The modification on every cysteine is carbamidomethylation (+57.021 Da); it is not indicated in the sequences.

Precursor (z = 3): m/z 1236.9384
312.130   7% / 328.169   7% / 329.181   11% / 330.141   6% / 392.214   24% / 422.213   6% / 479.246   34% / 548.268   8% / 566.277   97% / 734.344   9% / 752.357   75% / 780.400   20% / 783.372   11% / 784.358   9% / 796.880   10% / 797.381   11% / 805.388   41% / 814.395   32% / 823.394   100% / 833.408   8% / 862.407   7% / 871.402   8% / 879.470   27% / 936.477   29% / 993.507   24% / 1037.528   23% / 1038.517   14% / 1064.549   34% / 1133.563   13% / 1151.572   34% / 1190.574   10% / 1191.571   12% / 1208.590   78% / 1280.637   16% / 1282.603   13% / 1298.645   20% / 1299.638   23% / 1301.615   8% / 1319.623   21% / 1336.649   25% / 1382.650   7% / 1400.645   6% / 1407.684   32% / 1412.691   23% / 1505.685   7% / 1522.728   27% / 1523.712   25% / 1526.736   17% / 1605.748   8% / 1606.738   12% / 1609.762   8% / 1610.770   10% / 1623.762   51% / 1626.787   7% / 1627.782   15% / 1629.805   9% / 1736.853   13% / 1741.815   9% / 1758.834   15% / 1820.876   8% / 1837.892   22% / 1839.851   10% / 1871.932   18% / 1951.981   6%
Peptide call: NITSGVAHVNASFNNTMITITDAQGNTIAWSSSGTK
Certainty: 99%
PTMs: none; Elemental formula: C157H250N46O56S; Matched intensity: 83%; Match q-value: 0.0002; Observed mass: 3707.793 Da
Fragment assignments:
* 392.214 = y4
* 479.246 = y5
* 566.277 = y6
* 752.357 = y7
* 823.394 = y8
* 936.477 = y9
* 1037.528 = y10
* 1208.590 = y12
* 1336.649 = y13
* 1407.684 = y14
* 1623.762 = y16
* 1736.853 = y17
* 1837.892 = y18
* 329.181 = b3
* 780.400 = b8
* 879.470 = b9
* 993.507 = b10
* 1064.549 = b11
* 1151.572 = b12
* 1298.645 = b13
* 1412.691 = b14
* 1526.736 = b15
* 1627.782 = b16
* 814.395 = b16++
* 1758.834 = b17
* 548.268 = y6-H2O
* 734.344 = y7-H2O
* 805.388 = y8-H2O
* 1190.574 = y12-H2O
* 1191.571 = y12-NH3
* 1319.623 = y13-NH3
* 1505.685 = y15-NH3
* 1605.748 = y16-H2O
* 1606.738 = y16-NH3
* 1820.876 = y18-NH3
* 1133.563 = b12-H2O
* 1280.637 = b13-H2O
* 1609.762 = b16-H2O
* 1610.770 = b16-NH3
* 871.402 = b17-NH3++
* 312.130 = NNT-H2O internal
* 330.141 = NNT internal
* 422.213 = AHVN internal
* 1299.638 = b13 M+1

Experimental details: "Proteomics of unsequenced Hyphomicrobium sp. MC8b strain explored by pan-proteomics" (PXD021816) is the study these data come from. In terms of species, the sample is from Hyphomicrobium sp. MC8b. Cell pellets lysed in LDS buffer with bead beating; short SDS-PAGE, single gel band in-gel trypsin digestion; nanoLC C18 90-min gradient on Q Exactive HF, Top20 data-dependent HCD, label-free quantification. Conditions of this sample: strain: MC8b; material: cells; medium: mineral minimal medium; time: exponential phase; genome: PRJEB40967. The digestion used trypsin. Source instrument: Q Exactive HF.